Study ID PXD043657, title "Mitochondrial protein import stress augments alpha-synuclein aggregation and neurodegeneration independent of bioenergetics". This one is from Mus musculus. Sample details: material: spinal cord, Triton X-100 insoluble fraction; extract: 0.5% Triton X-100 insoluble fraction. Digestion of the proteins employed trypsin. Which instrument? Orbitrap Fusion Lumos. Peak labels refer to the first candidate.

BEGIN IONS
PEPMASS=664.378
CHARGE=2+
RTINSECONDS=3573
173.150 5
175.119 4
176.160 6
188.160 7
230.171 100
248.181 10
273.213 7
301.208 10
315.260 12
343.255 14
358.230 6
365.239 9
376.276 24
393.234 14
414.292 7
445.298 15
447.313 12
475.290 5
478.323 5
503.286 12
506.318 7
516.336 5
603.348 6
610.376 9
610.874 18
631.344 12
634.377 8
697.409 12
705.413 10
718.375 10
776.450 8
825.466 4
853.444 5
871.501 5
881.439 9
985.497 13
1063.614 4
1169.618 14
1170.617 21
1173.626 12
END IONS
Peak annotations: y1 +K(tmt) at 376.28, y2 +A at 447.31, y3 +Y at 610.38, y4 +S at 697.41, y5 +Q at 825.47, y6 +C(cam) at 985.50, b1 +(tmt)-L at 343.26, b2 +C(cam) at 503.29, b3 +Q at 631.34, b4 +S at 718.38, b5 +Y at 881.44, a1 at 315.26, a2 at 475.29, a3 at 603.35, a5 at 853.44, whole tag at 230.17
Shortlist:
1. (tmt)-LC(cam)QSYAK(tmt) (confidence 0.99)
Modified residues: a TMT 6/10/11-plex tag on the N-terminus, carbamidomethylation on C2 and a TMT 6/10/11-plex tag on K7
Molecular formula: C53[13C]8H100N12[15N]2O16S
Theoretical neutral mass: 1326.7372 Da
Cleavages seen: 6 of 6
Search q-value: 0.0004
Species: Mus musculus
Measured neutral mass: 1326.741 Da